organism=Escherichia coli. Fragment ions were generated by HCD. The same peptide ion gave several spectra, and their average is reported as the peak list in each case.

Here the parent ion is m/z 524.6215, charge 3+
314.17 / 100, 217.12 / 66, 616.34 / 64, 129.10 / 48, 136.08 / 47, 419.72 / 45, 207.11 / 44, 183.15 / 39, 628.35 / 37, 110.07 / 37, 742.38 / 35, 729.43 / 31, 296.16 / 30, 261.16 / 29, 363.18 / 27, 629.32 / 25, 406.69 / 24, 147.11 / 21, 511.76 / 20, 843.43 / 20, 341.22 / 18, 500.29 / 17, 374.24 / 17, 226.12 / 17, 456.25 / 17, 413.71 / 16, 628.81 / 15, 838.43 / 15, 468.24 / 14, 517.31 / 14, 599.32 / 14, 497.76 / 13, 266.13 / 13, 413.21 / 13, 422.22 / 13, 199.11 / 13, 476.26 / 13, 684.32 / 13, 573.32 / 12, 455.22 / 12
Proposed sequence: LRETQNTLNQLNK (99%)
Chemical formula: C65H114N22O23
Calculated mass: 1570.8427 Da
Share of listed intensity explained: 37%
Order taken from the database: L1-T4, N9-Q10
Peaks accounted for: 147.11 y1, 261.16 y2, 374.24 y3, 616.34 y5, 729.43 y6, 500.29 b4, 628.35 b5, 742.38 b6, 843.43 b7, 422.22 b7(2+), 129.10 y1-18, 599.32 y5-17, 363.18 b6-17(2+), 413.21 b7-18(2+), 413.71 b7-17(2+)